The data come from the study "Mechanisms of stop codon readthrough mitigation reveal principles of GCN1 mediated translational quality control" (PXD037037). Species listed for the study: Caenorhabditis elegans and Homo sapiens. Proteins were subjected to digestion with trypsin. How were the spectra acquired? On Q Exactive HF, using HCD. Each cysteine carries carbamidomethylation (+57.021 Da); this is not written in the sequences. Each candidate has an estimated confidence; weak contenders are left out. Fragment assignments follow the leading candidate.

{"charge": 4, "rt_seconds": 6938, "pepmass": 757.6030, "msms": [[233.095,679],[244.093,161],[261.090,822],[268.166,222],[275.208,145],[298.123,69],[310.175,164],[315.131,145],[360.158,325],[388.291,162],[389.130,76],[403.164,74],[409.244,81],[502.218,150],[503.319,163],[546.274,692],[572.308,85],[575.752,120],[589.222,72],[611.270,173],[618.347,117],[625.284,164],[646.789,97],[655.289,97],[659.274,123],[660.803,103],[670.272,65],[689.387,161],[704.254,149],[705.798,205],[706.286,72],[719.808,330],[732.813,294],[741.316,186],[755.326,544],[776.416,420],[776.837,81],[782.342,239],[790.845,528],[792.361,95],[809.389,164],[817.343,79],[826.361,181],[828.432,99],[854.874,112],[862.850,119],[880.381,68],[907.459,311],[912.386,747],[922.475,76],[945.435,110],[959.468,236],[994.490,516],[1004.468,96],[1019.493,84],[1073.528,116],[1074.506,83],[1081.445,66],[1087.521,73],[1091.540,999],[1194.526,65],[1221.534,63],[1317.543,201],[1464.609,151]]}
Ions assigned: no ion series assigned
Ranking: unknown
Precursor neutral mass: 3026.383 Da